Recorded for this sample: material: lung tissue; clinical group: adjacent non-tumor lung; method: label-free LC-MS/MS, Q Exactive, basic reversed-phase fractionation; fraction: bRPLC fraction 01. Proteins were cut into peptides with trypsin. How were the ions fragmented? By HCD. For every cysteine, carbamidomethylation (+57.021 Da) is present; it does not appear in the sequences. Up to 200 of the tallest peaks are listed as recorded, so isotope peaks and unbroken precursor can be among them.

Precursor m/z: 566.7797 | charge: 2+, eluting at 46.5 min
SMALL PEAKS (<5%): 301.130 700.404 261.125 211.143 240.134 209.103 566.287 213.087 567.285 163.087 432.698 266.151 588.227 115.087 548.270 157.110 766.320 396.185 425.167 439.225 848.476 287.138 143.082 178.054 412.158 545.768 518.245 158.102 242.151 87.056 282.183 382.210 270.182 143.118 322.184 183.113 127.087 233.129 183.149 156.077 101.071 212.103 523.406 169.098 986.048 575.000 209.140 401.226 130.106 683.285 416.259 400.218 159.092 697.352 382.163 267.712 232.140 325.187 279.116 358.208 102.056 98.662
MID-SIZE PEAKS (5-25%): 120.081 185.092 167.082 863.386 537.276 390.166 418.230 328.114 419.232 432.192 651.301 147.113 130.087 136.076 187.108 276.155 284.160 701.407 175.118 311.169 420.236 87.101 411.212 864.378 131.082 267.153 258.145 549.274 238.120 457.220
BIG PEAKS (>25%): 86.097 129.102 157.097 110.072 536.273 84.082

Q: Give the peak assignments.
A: y1+ +K (147.113) | y2+ +E (276.155) | y3+ +Y (439.225) | y4+ +P (536.273) | y5+ +D (651.301) | y6+ +D (766.320) | y7+ +P (863.386) | y7++ (432.192) | b1+ +(+43.01)-L (157.097) | b2+ +L (270.182) | y1-NH3+ (130.087) | y2-H2O+ (258.145) | a1+ (129.102) | int LP-CO (183.149) | int PD-CO (185.092) | int LP (211.143) | int PD (213.087) | int PY-CO (233.129) | int PY (261.125) | int PDD (328.114) | int PYE (390.166) | int PDDP (425.167) | int PDDPY (588.227) | imm. K-NH3 (84.082) | imm. L/I (86.097) | imm. E (102.056) | imm. Y (136.076) | imm. L/I 13C (87.101) | a1+ 13C (130.106) | b1+ 13C (158.102) | y7++ 13C (432.698) | y4+ 13C (537.276)

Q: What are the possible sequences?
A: (+43.01)-LLPDDPYEK (99%)

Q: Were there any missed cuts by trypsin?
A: No, none.

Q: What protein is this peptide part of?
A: Glutathione S-transferase omega-1 (GSTO1, P78417), residues 102 to 110.

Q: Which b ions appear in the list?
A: b1 and b2.

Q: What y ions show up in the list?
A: y1, y2, y3, y4, y5, y6 and y7.